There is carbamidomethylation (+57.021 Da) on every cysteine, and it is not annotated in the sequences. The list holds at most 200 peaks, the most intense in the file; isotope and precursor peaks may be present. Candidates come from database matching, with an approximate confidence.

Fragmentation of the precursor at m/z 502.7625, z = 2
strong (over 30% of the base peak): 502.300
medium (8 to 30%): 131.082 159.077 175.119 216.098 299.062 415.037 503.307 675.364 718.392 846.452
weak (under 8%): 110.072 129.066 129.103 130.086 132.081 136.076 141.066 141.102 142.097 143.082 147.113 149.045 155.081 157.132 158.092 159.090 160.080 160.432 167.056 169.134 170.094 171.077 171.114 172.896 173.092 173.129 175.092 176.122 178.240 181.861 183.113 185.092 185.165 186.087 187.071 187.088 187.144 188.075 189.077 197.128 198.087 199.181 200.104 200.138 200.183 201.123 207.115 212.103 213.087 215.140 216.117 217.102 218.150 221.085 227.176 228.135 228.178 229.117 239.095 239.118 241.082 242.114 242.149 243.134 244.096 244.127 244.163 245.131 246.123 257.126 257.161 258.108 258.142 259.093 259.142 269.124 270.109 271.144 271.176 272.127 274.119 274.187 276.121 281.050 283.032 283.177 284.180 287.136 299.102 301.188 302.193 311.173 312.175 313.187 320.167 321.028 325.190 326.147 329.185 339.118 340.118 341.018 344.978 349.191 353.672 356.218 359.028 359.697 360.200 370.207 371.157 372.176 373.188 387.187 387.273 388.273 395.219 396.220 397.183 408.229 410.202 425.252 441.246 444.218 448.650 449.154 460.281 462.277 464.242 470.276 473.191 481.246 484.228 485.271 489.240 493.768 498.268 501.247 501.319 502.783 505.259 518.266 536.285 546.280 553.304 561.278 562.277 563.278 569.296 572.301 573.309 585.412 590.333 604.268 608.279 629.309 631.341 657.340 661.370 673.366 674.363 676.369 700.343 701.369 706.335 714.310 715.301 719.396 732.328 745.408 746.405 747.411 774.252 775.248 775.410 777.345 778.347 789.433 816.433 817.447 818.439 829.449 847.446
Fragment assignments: 147.113 y(1); 218.150 y(2); 349.191 y(3); 462.277 y(4); 590.333 y(5); 661.370 y(6); 718.392 y(7); 359.697 y(7)^2; 789.433 y(8); 395.219 y(8)^2; 846.452 y(9); 159.077 b(2); 216.098 b(3); 287.136 b(4); 129.103 y(1)-H2O; 130.086 y(1)-NH3; 200.138 y(2)-H2O; 201.123 y(2)-NH3; 573.309 y(5)-NH3; 701.369 y(7)-NH3; 141.066 b(2)-H2O; 198.087 b(3)-H2O; 269.124 b(4)-H2O; 326.147 b(5)-H2O; 397.183 b(6)-H2O; 131.082 a(2); 259.142 a(4); 186.087 GAG internal; 200.104 AGA internal; 257.126 GAQ internal; 313.187 AQL internal; 370.207 GAQL internal; 160.080 b(2)+i; 217.102 b(3)+i; 719.396 y(7)+i
Likeliest peptide: SAGAGAQLMAK (confidence 99%)
Modifications: none | Formula: C41H73N13O14S | Calculated mass: 1003.5121 Da | Precursor mass error: -1.6 ppm | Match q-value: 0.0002 | Protein's organism: Moorella thermoacetica | Precursor neutral mass: 1003.510 Da

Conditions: Origin (species): Moorella thermoacetica ATCC 39073. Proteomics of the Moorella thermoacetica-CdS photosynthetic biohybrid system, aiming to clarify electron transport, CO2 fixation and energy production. Conditions of this sample: strain: ATCC 39073. Digested with trypsin. MS2 spectra: HCD, acquired on Orbitrap Fusion Lumos.